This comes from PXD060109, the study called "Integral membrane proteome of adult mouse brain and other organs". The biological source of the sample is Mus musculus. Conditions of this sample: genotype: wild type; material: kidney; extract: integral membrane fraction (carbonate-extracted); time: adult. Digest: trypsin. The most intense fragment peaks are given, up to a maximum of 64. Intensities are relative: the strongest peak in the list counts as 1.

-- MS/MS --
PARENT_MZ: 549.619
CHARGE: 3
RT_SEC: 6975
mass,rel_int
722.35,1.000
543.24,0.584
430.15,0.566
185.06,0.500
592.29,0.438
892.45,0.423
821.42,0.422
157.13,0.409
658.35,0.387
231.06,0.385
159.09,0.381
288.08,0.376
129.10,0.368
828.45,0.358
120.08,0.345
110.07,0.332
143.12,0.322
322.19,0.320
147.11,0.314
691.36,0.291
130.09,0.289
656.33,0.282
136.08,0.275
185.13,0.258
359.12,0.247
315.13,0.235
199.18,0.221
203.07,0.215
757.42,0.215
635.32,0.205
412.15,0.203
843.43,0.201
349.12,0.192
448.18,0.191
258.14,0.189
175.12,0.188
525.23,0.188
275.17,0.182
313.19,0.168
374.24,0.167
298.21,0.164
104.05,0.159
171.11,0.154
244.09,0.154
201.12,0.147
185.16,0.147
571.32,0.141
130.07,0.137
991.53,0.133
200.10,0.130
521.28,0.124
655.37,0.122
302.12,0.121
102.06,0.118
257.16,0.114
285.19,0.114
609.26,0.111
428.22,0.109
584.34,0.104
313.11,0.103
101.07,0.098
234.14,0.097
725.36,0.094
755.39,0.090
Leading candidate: DDGAAILVAVSNM[Oxidation]VQK
Confidence in the match: 99%
Elemental formula: C69H119N19O25S; Calculated mass: 1645.8345 Da; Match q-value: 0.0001; From protein: NADH-ubiquinone oxidoreductase 75 kDa subunit, mitochondrial (Ndufs1, Q91VD9); Residues: 484-499; Taxon: Mus musculus; Measured neutral mass: 1645.835 Da
Peak annotations:
101.07 → Q immonium
104.05 → M immonium
129.10 → y1-18
130.09 → y1-17
143.12 → VA-28 internal
147.11 → y1
157.13 → AI-28 internal
171.11 → VA internal
185.13 → AI internal
200.10 → GAA internal
203.07 → a2
231.06 → b2
244.09 → DGA internal
257.16 → y2-18
258.14 → y2-17
275.17 → y2
288.08 → b3
298.21 → AIL internal
313.19 → GAAI internal
315.13 → DGAA internal
349.12 → SNM[Oxidation] internal
359.12 → b4
374.24 → y3
412.15 → b5-18
430.15 → b5
448.18 → VSNM[Oxidation] internal
521.28 → y4
525.23 → b6-18
543.24 → b6
571.32 → y5-64
635.32 → y5
656.33 → b7
658.35 → y6-64
722.35 → y6
755.39 → b8
757.42 → y15-18^2
821.42 → y7
828.45 → y8-64
892.45 → y8
991.53 → y9